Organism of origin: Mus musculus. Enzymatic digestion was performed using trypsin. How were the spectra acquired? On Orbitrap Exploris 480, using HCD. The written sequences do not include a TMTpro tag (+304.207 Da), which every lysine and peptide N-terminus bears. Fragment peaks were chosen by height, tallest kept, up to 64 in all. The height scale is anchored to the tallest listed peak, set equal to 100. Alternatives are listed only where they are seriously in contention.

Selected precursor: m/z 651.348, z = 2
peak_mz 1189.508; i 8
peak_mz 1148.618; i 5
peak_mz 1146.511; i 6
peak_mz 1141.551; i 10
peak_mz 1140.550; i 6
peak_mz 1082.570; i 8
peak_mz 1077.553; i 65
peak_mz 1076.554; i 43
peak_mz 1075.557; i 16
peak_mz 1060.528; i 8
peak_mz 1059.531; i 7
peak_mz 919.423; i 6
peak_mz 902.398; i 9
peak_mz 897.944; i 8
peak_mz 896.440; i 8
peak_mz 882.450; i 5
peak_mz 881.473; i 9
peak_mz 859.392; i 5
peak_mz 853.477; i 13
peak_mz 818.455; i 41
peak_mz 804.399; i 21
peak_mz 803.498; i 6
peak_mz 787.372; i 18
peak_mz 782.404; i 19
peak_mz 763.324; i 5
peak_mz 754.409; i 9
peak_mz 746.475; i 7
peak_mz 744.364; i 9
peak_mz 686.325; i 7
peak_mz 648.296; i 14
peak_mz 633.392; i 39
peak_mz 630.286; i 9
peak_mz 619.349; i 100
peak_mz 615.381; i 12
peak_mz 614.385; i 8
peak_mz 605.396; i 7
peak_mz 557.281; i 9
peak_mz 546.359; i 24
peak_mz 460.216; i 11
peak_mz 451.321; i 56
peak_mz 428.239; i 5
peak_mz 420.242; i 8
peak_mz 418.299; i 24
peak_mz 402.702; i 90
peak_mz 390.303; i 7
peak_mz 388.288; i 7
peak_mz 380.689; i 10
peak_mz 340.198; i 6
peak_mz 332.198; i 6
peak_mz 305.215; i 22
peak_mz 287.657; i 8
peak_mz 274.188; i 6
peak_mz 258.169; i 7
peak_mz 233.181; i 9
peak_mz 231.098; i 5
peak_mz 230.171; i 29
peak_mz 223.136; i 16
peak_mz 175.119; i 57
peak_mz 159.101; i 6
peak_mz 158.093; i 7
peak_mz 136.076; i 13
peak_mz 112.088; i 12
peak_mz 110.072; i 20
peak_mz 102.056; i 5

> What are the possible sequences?
DAQYVM[Oxidation]VR (prob. 99%)

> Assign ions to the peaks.
112.088: Imm-R-NH3
136.076: Imm-Y
158.093: y1-NH3
175.119: y1
274.188: y2
305.215: tag ion
420.242: b1
619.349: prec-CH4SO++
754.409: a4
782.404: b4
818.455: y7-CH4SO
853.477: a5
881.473: b5
882.450: y7

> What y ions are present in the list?
y1, y2 and y7.

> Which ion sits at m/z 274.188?
m/z 274.188 corresponds to y2, i.e. the last 2 residues (VR), charge 1+.

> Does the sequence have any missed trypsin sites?
Count: 0.